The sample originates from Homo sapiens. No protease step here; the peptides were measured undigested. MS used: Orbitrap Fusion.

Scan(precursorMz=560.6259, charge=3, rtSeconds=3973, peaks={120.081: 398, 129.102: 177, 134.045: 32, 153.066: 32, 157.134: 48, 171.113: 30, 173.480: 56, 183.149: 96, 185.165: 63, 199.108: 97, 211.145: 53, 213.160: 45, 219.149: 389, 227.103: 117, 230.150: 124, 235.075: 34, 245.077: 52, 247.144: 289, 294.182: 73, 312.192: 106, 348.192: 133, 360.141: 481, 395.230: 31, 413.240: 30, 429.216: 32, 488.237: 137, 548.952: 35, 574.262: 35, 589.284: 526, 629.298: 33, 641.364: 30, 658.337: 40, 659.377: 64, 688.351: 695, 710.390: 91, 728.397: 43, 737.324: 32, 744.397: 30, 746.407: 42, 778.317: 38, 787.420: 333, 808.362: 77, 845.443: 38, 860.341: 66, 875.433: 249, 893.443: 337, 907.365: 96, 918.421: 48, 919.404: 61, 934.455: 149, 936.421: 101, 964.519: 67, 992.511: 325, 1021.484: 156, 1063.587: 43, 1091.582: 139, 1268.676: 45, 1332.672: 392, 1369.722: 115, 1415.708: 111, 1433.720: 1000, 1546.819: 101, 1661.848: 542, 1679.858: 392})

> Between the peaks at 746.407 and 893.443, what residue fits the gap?
gap=147.036; residue=methionine (M) with oxidation; residue mass=147.035

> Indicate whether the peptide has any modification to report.
Modified: yes (oxidation on M8).

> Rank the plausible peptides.
FVTPLTSM[+15.9949]VVTKPED (prob. 99%)

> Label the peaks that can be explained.
1433.720: y13; 688.351: y6; 589.284: y5; 360.141: y3; 120.081: F immonium; 1679.858: precursor; 1332.672: y12; 219.149: a2; 893.443: b8; 787.420: y7; 992.511: b9; 247.144: b2; 875.433: b8-H2O; 1021.484: y9; 934.455: y8; 1091.582: b10; 488.237: y4; 348.192: b3; 230.150: internal-TK; 227.103: internal-PE; 1369.722: y13-CH4SO; 1415.708: y13-H2O; 312.192: internal-TPL; 1546.819: b14; 199.108: internal-TP; 183.149: internal-PL-CO; 294.182: internal-TPL-H2O; 964.519: a9; 659.377: b6; 211.145: internal-PL; 245.077: y2-H2O; 1268.676: y12-CH4SO; 728.397: b7-H2O; 1063.587: a10; 746.407: b7; 235.075: internal-SM[+15.9949]; 134.045: y1; 171.113: internal-TP-CO; 641.364: b6-H2O; 413.240: internal-TPLT

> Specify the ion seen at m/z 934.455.
Ion: y8. m/z: 934.455. Corresponds to the last 8 residues (MVVTKPED), charge 1+.

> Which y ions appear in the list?
y1, y3, y4, y5, y6, y7, y8, y9, y12 and y13.

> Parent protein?
Inter-alpha-trypsin inhibitor heavy chain H3 (ITIH3, Q06033), residues 594 to 608.